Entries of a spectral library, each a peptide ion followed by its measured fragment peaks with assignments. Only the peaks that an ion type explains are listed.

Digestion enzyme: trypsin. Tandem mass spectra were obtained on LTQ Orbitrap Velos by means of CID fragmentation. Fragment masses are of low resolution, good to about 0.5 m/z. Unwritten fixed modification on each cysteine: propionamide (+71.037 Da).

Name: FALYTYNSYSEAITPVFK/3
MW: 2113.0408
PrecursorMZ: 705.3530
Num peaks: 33
294.2 7 y2+
332.1 8 b3+
490.3 81 y4+
491.3 28 y4+ 13C
495.2 10 b4+
496.4 12 y9++
553.4 9 b9-H2O++
591.3 87 y5+
592.3 18 y5+ 13C
596.4 17 b5+
621.2 8 y11++
661.4 36 b11-H2O++
686.4 17 y6-H2O+
687.4 27 y6-NH3+
762.5 71 b13++
775.4 32 y7+
776.5 11 y7+ 13C
801.6 13 y14-H2O++
804.0 10 b14-H2O++
810.9 7 y14++
813.1 100 b14++
873.4 8 b7+
883.1 17 y15-H2O++
892.1 11 y15++
904.6 11 y8+
948.7 12 y16++
984.6 17 b17++
991.6 18 y9+
992.5 11 y9+ 13C
1123.6 14 b9+
1124.5 9 b9+ 13C
1410.5 22 b12+
1411.5 17 b12+ 13C
Conf.: 99%

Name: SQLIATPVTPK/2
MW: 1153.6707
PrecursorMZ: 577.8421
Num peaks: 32
216.0 25 b2+
244.1 8 y2+
311.3 3 b3-H2O+
329.1 38 b3+
345.2 9 y3+
442.3 36 b4+
470.5 4 y9++
485.3 3 a5+
495.4 4 b5-H2O+
513.3 28 b5+
514.4 5 b5+ 13C
541.4 29 y5+
542.4 5 y5+ 13C
568.7 59 p-H2O++
596.4 11 b6-H2O+
614.4 17 b6+
642.4 51 y6+
643.4 7 y6+ 13C
695.4 5 y7-H2O+
713.4 100 y7+
714.5 16 y7+ 13C
808.5 5 y8-H2O+
809.7 3 y8-H2O+ 13C
810.6 14 b8+
826.5 71 y8+
827.6 14 y8+ 13C
893.6 4 b9-H2O+
911.5 19 b9+
912.6 4 b9+ 13C
921.7 3 y9-H2O+
939.6 63 y9+
940.6 13 y9+ 13C
Conf.: 99%

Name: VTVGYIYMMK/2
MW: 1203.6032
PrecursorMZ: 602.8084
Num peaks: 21
201.1 9 b2+
282.2 14 b3-H2O+
409.2 8 y3+
502.7 33 y8++
520.3 10 b5+
553.4 15 y9++
572.3 24 y4+
593.6 97 p-H2O++
615.4 9 b6-H2O+
633.5 13 b6+
685.4 24 y5+
778.4 7 b7-H2O+
796.5 9 b7+
848.3 31 y6+
849.4 6 y6+ 13C
905.4 73 y7+
906.5 17 y7+ 13C
927.4 6 b8+
1004.6 100 y8+
1005.6 20 y8+ 13C
1105.6 9 y9+
Conf.: 99%